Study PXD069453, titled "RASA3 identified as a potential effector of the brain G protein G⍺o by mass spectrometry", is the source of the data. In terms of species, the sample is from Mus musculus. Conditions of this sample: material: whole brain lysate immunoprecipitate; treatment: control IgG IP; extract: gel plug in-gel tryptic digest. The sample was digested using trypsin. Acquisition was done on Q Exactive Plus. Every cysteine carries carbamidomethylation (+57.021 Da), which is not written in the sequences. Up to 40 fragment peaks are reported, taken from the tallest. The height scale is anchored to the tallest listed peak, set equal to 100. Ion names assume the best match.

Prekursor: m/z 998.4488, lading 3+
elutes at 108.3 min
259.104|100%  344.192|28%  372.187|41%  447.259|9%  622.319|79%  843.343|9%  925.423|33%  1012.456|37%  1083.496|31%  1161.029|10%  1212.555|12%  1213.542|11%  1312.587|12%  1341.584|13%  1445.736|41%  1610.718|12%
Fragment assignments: 259.104 (b3), 622.319 (y6), 372.187 (b4), 1012.456 (y10), 925.423 (y9), 1083.496 (y11), 344.192 (a4), 1341.584 (y13), 1161.029 (y22^2)
Hits:
1) NSGIWDSPELDRNPAEEASSSEPAGSYK | 0.90
Chemical formula: C126H189N35O50
Error: -2.6 ppm
Matched intensity: 78%
Cleavages seen: 8 of 27
Species: Mus musculus
Residues whose order the peaks leave open: N1-G3, W5-D6, S7-A15, S20-E22, P23-K28